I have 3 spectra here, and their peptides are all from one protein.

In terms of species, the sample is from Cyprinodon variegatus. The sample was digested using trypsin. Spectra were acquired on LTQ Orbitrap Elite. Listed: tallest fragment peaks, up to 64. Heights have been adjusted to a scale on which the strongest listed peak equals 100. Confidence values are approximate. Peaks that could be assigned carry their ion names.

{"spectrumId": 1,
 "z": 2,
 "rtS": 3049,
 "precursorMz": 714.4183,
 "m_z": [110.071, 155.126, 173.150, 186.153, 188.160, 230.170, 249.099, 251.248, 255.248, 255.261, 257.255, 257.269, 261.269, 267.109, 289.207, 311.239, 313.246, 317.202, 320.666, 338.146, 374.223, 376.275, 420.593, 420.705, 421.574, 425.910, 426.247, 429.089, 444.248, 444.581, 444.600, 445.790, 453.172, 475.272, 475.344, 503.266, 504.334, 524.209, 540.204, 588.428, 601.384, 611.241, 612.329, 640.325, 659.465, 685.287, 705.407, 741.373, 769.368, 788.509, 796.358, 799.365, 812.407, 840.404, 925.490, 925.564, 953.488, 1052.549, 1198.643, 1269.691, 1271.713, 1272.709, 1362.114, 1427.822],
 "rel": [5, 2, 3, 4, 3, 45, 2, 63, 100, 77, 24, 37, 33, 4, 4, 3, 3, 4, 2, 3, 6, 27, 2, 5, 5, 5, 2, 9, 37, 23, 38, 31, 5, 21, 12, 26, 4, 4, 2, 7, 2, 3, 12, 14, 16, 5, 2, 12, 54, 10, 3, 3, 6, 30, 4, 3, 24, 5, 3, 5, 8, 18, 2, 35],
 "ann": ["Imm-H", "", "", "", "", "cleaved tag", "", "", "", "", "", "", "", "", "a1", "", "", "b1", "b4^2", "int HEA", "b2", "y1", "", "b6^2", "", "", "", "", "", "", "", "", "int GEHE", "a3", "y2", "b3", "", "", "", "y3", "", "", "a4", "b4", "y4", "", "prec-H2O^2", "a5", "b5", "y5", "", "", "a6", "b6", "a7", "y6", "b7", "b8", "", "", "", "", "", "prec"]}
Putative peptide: [+229.1629]-SGEHEAIVK[+229.1629] - 0.99

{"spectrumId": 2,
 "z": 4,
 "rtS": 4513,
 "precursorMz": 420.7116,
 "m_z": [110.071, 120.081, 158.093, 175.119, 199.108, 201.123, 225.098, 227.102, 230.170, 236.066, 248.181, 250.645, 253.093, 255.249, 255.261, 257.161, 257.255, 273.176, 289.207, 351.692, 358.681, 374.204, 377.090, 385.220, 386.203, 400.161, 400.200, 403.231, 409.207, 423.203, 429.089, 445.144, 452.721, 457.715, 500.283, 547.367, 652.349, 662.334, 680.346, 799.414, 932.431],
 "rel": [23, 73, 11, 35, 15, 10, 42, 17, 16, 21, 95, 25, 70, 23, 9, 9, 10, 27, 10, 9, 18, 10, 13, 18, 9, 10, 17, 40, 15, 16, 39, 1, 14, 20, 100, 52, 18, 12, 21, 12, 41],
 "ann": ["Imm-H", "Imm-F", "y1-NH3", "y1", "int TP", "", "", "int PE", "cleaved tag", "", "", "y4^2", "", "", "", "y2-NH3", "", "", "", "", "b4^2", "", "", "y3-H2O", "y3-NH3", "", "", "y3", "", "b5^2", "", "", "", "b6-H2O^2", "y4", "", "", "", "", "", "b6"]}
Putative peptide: [+229.1629]-DHFSESFTPEVR - 0.99

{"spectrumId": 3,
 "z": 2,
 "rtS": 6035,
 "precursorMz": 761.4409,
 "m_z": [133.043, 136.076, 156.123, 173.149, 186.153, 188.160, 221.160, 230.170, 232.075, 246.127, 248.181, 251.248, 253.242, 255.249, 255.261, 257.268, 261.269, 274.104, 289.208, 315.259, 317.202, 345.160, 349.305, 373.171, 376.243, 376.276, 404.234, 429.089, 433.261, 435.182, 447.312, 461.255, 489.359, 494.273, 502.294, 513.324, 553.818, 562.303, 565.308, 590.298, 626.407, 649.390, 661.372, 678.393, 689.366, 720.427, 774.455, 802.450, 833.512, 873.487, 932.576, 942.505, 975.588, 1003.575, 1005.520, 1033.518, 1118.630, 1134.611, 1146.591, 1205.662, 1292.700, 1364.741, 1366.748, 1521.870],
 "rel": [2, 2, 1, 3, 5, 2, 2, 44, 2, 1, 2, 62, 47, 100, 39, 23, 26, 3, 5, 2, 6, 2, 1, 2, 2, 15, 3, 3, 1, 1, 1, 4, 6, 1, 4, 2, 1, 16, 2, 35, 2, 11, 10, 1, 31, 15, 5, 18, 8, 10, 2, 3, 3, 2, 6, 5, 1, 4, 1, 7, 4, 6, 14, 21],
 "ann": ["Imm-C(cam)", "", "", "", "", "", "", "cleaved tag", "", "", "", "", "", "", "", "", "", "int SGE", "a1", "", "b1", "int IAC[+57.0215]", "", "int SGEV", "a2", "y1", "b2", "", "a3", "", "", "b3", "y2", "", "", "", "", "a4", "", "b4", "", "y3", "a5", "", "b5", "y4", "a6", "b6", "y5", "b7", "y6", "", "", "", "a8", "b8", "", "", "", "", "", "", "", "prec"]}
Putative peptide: [+229.1629]-SSGEVIAC[+57.0215]LK[+229.1629] - 0.99

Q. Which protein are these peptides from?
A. Histamine N-methyltransferase (A0A3Q2DCM0).

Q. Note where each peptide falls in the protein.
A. SGEHEAIVK (25-33), SSGEVIACLK (200-209), DHFSESFTPEVR (248-259).

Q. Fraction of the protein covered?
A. 11% of the sequence (31 out of 291 residues).